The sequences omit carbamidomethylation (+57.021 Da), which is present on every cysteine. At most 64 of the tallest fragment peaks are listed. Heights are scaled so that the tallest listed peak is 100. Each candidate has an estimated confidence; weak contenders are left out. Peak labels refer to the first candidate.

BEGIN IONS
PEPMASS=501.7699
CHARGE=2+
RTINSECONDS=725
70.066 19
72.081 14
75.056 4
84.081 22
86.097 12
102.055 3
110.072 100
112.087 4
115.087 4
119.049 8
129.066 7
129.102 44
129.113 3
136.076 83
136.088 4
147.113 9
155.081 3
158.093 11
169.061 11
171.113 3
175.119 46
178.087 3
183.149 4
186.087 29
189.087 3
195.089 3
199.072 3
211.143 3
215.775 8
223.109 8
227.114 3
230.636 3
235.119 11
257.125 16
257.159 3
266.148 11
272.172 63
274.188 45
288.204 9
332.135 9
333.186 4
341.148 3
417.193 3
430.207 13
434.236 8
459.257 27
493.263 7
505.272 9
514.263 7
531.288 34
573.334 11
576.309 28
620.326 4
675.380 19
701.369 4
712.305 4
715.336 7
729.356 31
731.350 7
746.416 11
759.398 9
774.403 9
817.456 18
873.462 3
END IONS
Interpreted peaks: 175.12 = y1 +R, 505.27 = y5, 576.31 = y6 +A, 675.38 = y7 +V, 746.42 = y8 +A, 817.46 = y9 +A, 186.09 = b2 +GQ, 257.13 = b3 +A, 169.06 = b2-17, 158.09 = a2, 493.26 = parent-17^2+, 72.08 = imm. V, 112.09 = imm. R-17, 129.11 = imm. R
Rank 1: GQAAVATTAGR 99%
Error: -0.2 ppm | Backbone bonds with an ion: 6 of 10 | Source protein: Putative gluconeogenesis factor (FRAAL4591, Q0RH02) | Position in protein: 212-222 | Organism: Frankia alni | Residues whose order the peaks leave open: G1-Q2, T7-G10

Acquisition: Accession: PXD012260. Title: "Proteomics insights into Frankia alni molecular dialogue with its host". Taxon: Frankia alni ACN14a. Sample details: strain: ACN14a. The protease here was trypsin. The mass spectrometer used for acquisition was Q Exactive.